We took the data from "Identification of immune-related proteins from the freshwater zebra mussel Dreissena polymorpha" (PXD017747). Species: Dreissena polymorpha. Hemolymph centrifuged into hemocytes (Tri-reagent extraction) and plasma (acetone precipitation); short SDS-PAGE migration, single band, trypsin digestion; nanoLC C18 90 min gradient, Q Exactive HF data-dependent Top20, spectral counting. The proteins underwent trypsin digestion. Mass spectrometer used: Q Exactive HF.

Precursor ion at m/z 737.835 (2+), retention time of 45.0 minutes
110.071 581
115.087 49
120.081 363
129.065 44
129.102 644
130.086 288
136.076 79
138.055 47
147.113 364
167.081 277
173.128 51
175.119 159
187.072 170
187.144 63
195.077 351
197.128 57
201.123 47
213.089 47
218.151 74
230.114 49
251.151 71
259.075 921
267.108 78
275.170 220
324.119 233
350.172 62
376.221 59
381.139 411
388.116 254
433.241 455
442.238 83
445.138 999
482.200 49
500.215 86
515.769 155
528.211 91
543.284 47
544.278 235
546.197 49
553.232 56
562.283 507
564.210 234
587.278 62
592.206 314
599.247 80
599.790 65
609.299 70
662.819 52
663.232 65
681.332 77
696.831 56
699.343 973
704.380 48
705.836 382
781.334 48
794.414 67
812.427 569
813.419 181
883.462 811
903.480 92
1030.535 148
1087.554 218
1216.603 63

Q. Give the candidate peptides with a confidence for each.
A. [Gln->pyro-Glu]-QM[Oxidation]EGFALHEGTGAK
Conf.: 99%

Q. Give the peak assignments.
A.
mz,ion
110.071,H immonium
120.081,F immonium
129.065,int(GA)
129.102,y1-H2O
130.086,y1-NH3
147.113,y1
187.072,int(EG)
195.077,b2-CH4SO
201.123,y2-NH3
218.151,y2
230.114,int(TGA)
251.151,int(LH)
259.075,b2
267.108,int(HE)
275.170,y3
324.119,b3-CH4SO
350.172,y7++
376.221,y4
381.139,b4-CH4SO
388.116,b3
433.241,y5
442.238,y9++
445.138,b4
515.769,y10++
528.211,b5-CH4SO
544.278,y11++
562.283,y6
564.210,a5
592.206,b5
599.247,b6-CH4SO
599.790,y12-H2O++
681.332,y7-H2O
699.343,y7
705.836,precursor-CH4SO++
794.414,y8-H2O
812.427,y8
883.462,y9
1030.535,y10
1087.554,y11
1216.603,y12